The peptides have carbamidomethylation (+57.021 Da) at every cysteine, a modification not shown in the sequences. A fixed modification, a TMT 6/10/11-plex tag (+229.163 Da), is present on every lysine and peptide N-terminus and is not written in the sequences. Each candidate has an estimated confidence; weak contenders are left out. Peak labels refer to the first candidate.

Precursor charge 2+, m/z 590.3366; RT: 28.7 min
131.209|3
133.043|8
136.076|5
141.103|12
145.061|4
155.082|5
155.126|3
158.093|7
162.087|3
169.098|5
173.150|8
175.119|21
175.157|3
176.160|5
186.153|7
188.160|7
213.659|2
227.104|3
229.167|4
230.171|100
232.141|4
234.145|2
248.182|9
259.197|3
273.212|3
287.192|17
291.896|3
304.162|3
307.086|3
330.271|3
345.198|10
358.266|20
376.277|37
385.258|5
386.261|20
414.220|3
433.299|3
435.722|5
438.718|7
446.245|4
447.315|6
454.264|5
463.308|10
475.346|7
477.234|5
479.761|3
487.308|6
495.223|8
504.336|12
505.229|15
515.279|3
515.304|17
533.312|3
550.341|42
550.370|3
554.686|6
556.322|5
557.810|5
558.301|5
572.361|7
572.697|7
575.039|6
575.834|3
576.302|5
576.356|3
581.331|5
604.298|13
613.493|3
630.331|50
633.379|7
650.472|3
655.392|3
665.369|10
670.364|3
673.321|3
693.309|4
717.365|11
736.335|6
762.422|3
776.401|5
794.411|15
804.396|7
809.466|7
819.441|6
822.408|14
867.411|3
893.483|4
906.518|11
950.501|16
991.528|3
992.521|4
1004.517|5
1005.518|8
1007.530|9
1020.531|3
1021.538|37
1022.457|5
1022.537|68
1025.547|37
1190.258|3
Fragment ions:
376.277 → y1
463.308 → y2
550.341 → y3
665.369 → y4
794.411 → y5
893.483 → y6
287.192 → b1
386.261 → b2
515.304 → b3
630.331 → b4
717.365 → b5
804.396 → b6
533.312 → y3-17
776.401 → y5-18
259.197 → a1
358.266 → a2
487.308 → a3
581.331 → parent-18(2+)
230.171 → intact tag
Suggested sequence: GVEDSSK 0.99
Mods: only the fixed ones; Monoisotopic mass: 1178.6549 Da; Error: +3.2 ppm; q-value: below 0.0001; Species: Mus musculus; Residues the ladder does not order: none

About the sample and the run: Material from Mus musculus was analysed. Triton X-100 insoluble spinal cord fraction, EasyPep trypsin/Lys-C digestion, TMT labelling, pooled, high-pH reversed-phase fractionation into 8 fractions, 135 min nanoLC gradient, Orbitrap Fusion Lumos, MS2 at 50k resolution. The digest was prepared with trypsin. Spectra were acquired on Orbitrap Fusion Lumos.